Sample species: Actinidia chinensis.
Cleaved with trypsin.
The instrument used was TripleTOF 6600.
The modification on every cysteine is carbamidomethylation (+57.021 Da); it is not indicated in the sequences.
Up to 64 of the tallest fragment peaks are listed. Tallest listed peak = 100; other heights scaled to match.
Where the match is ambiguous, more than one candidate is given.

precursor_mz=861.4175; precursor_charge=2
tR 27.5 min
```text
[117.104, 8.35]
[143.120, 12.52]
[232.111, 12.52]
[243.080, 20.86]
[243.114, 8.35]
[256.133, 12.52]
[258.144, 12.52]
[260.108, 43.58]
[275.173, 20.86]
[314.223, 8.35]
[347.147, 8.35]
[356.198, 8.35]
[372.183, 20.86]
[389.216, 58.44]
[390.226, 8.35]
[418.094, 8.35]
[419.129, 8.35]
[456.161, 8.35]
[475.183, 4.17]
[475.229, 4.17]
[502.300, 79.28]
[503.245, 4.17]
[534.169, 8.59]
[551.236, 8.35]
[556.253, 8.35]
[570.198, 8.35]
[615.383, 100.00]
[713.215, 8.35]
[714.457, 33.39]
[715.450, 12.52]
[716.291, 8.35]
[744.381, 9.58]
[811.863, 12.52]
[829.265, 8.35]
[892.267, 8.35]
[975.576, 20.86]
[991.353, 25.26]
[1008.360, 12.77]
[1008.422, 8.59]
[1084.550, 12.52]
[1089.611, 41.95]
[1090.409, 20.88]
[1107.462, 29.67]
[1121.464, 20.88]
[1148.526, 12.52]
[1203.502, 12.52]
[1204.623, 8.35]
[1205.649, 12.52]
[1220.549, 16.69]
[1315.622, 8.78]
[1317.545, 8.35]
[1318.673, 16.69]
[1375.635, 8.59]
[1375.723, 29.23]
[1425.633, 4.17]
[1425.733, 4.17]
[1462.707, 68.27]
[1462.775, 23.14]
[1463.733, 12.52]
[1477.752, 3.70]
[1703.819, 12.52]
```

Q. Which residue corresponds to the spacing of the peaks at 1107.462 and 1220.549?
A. gap=113.087; residue=leucine or isoleucine (L/I); residue mass=113.084

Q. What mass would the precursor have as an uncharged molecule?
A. First m/z − 1.00728, then × 2: 1720.820 Da.

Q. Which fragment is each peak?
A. 275.17 [y2 +QK], 389.22 [y3 +N], 502.30 [y4 +I], 615.38 [y5 +I], 714.46 [y6 +V], 975.58 [y8 +NF], 1089.61 [y9 +N], 1204.62 [y10 +D], 1318.67 [y11 +N], 1375.72 [y12 +G], 1462.71 [y13 +S], 260.11 [b2 +VC], 347.15 [b3 +S], 1107.46 [b10], 1220.55 [b11 +I], 258.14 [y2-NH3], 372.18 [y3-NH3], 991.35 [b9-NH3], 1090.41 [b10-NH3], 1203.50 [b11-NH3], 1315.62 [b12-H2O], 232.11 [a2], 356.20 [internal INQ], 475.23 [internal NNFV]

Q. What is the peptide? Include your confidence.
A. VCSGNDNNFVIINQK
How sure: 99%
Also possible: nothing close